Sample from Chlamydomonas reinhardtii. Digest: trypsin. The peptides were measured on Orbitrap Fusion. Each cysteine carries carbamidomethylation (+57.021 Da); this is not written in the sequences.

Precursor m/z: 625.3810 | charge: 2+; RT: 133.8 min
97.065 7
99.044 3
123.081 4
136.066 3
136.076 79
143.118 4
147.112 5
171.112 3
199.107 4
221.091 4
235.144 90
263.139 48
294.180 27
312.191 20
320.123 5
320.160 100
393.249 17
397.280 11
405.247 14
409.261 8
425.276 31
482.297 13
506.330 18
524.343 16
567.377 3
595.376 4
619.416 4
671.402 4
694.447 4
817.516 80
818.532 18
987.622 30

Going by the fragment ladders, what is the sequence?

The precursor, m/z 625.3810 with charge state 2+, has neutral mass 1248.747 Da.

y ions in order from the C-terminus, measured from water plus a proton (19.018):
y1 147.112: +128.094 = K
y2 294.180: +147.068 = F
y3 393.249: +99.069 = V
y4 506.330: +113.081 = L/I
y5 619.416: +113.086 = L/I
y7 817.516: +198.100 = a gap (could be P + T, in either order)
y9 987.622: +170.106 = a gap (could be A + V, or G + L/I, in either order)
Step from the last y ion to MH+: 262.13 = a gap (could be V + Y, in either order)

b series (read from the N-terminus; start 1.007, a proton):
b2 263.139: +262.132 = a gap (could be V + Y, in either order)
b3 320.160: +57.021 = G

The complement of y 817.516 lies 113.09 from b 320.160: L/I

Reading, N- to C-terminus: <gap 262.132>GL<gap 198.100>LLVFK (unresolved stretches are given as masses). L = Leu or Ile.

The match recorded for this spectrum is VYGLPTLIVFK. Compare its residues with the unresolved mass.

Gap 262.132 -> VY (262.132)
Gap 198.100 -> PT (198.100)
The whole peptide comes to 1248.748 Da, against 1248.747 measured.

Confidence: 0.99
Interpreted peaks: 320.160 = b3+, 235.144 = a2+, 817.516 = y7+, 136.076 = Y immonium, 263.139 = b2+, 425.276 = int. LPTL, 987.622 = y9+, 294.180 = y2+, 312.191 = int. LPT, 506.330 = y4+, 393.249 = y3+, 524.343 = int. PTLIV, 409.261 = y7++, 147.112 = y1+, 619.416 = y5+, 221.091 = int. YG, 199.107 = int. PT, 143.118 = int. GL-CO, 171.112 = int. GL